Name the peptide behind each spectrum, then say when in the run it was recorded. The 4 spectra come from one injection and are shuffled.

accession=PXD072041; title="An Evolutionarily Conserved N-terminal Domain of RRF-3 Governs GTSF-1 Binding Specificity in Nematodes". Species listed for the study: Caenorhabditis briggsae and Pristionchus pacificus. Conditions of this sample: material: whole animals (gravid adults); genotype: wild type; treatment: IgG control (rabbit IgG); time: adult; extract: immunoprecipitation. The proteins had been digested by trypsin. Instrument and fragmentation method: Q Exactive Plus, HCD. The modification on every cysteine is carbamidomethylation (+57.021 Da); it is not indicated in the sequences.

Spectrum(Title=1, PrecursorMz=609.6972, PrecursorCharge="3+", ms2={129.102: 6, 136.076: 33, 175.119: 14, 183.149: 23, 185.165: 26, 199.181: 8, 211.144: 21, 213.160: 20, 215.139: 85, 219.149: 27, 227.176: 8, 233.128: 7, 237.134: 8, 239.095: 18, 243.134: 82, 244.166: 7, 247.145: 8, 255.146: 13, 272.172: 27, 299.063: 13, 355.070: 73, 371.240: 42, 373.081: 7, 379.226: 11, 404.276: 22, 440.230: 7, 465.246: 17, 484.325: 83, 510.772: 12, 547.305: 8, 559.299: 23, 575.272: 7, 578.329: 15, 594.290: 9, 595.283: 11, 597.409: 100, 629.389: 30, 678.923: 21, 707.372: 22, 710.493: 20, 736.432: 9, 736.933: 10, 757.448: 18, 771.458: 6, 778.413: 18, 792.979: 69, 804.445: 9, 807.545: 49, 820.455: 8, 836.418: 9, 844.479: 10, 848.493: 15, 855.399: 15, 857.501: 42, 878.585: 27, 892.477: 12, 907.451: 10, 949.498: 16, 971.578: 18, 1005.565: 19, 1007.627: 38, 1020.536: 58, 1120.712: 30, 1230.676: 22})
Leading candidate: IELDVHLEAPIILVPR
Assignment confidence: 0.99
What each peak is:
175.119  y1
272.172  y2
371.240  y3
484.325  y4
597.409  y5
710.493  y6
807.545  y7
404.276  y7 2+
878.585  y8
1007.627  y9
1120.712  y10
629.389  y11 2+
678.923  y12 2+
736.432  y13 2+
792.979  y14 2+
857.501  y15 2+
243.134  b2
707.372  b6
820.455  b7
949.498  b8
1020.536  b9
510.772  b9 2+
559.299  b10 2+
1230.676  b11
255.146  y2-NH3
848.493  y15-H2O 2+
215.139  a2
183.149  PI-CO internal
185.165  LV-CO internal
199.181  II-CO internal
211.144  PI internal
213.160  LV internal
227.176  II internal
237.134  VH internal
465.246  LDVH internal
736.933  y13 2+ 13C
Eluted at 88.7 min

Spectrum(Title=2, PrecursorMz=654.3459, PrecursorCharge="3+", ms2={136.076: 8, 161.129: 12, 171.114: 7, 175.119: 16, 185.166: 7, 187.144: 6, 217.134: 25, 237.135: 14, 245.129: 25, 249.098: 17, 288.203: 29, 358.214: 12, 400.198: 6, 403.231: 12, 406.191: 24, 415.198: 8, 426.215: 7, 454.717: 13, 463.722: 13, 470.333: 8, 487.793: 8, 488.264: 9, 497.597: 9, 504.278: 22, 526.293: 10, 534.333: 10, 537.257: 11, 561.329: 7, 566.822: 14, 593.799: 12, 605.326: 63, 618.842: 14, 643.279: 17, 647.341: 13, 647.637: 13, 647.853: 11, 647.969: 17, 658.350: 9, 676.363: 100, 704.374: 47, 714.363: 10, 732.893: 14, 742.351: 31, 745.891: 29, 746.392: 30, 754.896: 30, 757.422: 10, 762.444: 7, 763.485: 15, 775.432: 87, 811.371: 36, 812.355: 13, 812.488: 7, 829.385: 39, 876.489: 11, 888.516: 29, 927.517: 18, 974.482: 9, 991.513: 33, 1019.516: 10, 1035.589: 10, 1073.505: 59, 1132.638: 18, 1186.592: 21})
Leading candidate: VHYENVSPFIVATTVER
Assignment confidence: 0.99
What each peak is:
175.119  y1
403.231  y3
504.278  y4
605.326  y5
676.363  y6
775.432  y7
888.516  y8
1035.589  y9
1132.638  y10
566.822  y10 2+
237.135  b2
400.198  b3
643.279  b5
742.351  b6
829.385  b7
415.198  b7 2+
463.722  b8 2+
1073.505  b9
537.257  b9 2+
1186.592  b10
593.799  b10 2+
658.350  y6-H2O
757.422  y7-H2O
811.371  b7-H2O
812.355  b7-NH3
406.191  b7-H2O 2+
454.717  b8-H2O 2+
714.363  a6
171.114  VA internal
217.134  PF-CO internal
245.129  PF internal
358.214  PFI internal
136.076  immonium Y
Eluted at 80.2 min

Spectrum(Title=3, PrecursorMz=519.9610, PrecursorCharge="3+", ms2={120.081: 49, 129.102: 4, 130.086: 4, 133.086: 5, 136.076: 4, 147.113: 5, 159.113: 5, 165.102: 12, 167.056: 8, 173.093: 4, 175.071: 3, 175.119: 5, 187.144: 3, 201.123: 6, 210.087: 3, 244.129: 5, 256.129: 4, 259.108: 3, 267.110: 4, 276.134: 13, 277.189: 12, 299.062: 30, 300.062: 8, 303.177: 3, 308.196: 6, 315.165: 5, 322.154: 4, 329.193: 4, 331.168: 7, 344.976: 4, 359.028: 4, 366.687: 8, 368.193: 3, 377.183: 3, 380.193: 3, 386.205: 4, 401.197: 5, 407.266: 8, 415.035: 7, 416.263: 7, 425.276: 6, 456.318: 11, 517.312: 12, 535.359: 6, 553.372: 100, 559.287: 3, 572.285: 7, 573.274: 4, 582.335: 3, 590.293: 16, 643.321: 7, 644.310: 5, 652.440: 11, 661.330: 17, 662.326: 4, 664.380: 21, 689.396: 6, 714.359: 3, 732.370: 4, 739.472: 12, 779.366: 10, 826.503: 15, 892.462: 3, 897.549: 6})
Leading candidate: FQTAAAAASSVPPLVK
Assignment confidence: 0.99
What each peak is:
147.113  y1
456.318  y4
553.372  y5
277.189  y5 2+
652.440  y6
739.472  y7
826.503  y8
897.549  y9
276.134  b2
377.183  b3
590.293  b6
661.330  b7
732.370  b8
129.102  y1-H2O
130.086  y1-NH3
259.108  b2-NH3
572.285  b6-H2O
643.321  b7-H2O
644.310  b7-NH3
714.359  b8-H2O
173.093  TA internal
175.071  SS internal
244.129  TAA internal
308.196  PPL internal
315.165  TAAA internal
407.266  VPPL internal
120.081  immonium F
Eluted at 74.4 min

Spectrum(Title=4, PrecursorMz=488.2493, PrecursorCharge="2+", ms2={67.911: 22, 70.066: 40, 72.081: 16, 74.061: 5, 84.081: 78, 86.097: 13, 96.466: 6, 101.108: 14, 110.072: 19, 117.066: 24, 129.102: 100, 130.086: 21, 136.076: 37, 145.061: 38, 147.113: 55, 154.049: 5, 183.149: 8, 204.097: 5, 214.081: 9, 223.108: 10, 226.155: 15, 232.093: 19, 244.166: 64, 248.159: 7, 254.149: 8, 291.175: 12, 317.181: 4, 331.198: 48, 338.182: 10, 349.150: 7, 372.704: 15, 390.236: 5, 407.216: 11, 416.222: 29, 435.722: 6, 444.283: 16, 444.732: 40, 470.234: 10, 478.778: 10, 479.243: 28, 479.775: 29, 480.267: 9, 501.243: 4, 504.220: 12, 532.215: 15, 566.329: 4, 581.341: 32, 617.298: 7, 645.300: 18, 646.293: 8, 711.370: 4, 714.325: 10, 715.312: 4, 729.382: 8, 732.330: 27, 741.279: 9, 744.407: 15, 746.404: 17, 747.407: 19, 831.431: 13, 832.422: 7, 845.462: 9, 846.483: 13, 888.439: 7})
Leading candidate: SGSYHLSPK
Assignment confidence: 0.99
What each peak is:
147.113  y1
244.166  y2
331.198  y3
444.283  y4
581.341  y5
291.175  y5 2+
744.407  y6
372.704  y6 2+
831.431  y7
416.222  y7 2+
444.732  y8 2+
145.061  b2
232.093  b3
532.215  b5
645.300  b6
732.330  b7
129.102  y1-H2O
130.086  y1-NH3
226.155  y2-H2O
407.216  y7-H2O 2+
214.081  b3-H2O
714.325  b7-H2O
117.066  a2
204.097  a3
504.220  a5
479.243  prec-H2O 2+
338.182  HLS internal
501.243  SYHL internal
70.066  immonium P
84.081  immonium K-NH3
86.097  immonium L/I
101.108  immonium K
110.072  immonium H
136.076  immonium Y
Eluted at 22.8 min